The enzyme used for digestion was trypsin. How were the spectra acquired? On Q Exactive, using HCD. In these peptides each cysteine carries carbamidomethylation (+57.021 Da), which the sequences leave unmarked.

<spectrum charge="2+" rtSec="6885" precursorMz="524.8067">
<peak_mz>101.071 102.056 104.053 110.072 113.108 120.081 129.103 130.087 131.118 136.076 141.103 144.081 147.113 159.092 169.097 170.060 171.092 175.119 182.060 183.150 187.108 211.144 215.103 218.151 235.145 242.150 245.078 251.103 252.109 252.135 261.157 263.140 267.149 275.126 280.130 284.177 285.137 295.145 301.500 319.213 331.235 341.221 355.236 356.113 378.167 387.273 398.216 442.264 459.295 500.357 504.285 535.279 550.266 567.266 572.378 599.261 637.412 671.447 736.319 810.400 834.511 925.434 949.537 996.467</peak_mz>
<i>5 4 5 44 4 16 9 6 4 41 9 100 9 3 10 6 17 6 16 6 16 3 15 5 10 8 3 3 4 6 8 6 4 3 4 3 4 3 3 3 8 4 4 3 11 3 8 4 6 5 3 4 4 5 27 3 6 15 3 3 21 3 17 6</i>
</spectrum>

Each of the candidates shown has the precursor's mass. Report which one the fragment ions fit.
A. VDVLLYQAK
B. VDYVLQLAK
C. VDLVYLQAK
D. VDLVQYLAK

The peptide is VDYVLQLAK (B).

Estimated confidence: near certain
Fragment ions: {"y1": 147.113, "y2": 218.151, "y3": 331.235, "y4": 459.295, "y5": 572.378, "y6": 671.447, "y7": 834.511, "y8": 949.537, "b2": 215.103, "b3": 378.167, "y1-H2O": 129.103, "y1-NH3": 130.087, "y4-NH3": 442.264, "a2": 187.108, "internal-VLQ": 341.221, "internal-LQL": 355.236, "internal-YVLQ": 504.285, "imm. Q": 101.071, "imm. Y": 136.076}